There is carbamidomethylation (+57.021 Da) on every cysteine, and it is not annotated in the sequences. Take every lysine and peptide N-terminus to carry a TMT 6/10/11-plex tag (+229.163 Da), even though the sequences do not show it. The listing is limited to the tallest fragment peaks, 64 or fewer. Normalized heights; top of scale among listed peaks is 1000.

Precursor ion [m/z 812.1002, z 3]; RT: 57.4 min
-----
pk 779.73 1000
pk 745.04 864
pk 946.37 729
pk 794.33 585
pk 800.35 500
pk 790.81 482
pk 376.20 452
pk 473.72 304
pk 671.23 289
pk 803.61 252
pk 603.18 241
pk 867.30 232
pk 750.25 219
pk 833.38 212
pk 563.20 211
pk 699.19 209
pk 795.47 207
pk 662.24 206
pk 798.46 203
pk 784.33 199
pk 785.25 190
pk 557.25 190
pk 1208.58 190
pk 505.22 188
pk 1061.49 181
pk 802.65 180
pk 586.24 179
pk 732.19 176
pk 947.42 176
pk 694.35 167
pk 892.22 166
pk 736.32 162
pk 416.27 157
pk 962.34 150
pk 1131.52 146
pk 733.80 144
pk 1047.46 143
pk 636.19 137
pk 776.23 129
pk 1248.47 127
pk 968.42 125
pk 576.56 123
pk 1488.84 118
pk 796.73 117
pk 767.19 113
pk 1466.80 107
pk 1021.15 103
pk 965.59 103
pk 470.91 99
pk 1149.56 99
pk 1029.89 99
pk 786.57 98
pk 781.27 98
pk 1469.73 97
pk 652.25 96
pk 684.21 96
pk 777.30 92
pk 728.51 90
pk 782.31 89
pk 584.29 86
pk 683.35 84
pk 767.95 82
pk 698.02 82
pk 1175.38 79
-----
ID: APCLPVTYQQTPVNMEK
P(correct): 99%
Runners-up: nothing close
PTMs: only the fixed ones
Elemental formula: C102[13C]8H178N24[15N]2O31S2
Monoisotopic mass: 2433.2802 Da
Precursor error: -0.6 ppm
Cleavages seen: 11 of 16
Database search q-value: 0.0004
Source protein: Mitotic checkpoint serine/threonine-protein kinase BUB1 (BUB1, O43683)
Location: 337-353
Taxon: Homo sapiens
Neutral mass: 2433.279 Da
Order not shown by the fragments: A1-L4, P5-V6, P12-V13
Identified fragments: 376.20 y1 +K; 505.22 y2 +E; 636.19 y3 +M; 750.25 y4 +N; 946.37 y6 +PV; 473.72 y6^2; 1047.46 y7 +T; 1175.38 y8 +Q; 652.25 y9^2 +Q; 733.80 y10^2 +Y; 671.23 b4; 867.30 b6 +PV; 968.42 b7 +T; 1131.52 b8 +Y; 694.35 b10^2 +QQ; 745.04 b11^2 +T; 965.59 b15^2; 1029.89 b16^2 +E; 557.25 b8-H2O^2; 784.33 y11^2 or b12-H2O^2; 947.42 y6 M+1

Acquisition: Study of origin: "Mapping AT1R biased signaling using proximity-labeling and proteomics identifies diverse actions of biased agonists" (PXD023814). Sample source (organism): Homo sapiens. The study maps proteins near the angiotensin II type 1 receptor (AT1R) after stimulation with six ligands of different bias (full agonist, partial agonist, G protein-biased and beta-arrestin-biased agonists) at 90 s, 10 min and 60 min, using APEX peroxidase proximity labeling in receptor-overexpressing cells. Biotinylated proteins were enriched and quantified by multiplexed TMT proteomics, with four independent experiments per time point. Experimental condition: material: cells (streptavidin-enriched proximity-labeled proteins); genotype: doxycycline-inducible AT1R-APEX overexpression; extract: biotin-streptavidin enrichment; method: TMT multiplexed labeling, Orbitrap. Protein digestion was performed with trypsin. Frag. method: CID. Fragments were measured at unit resolution, so match them within 0.5 m/z.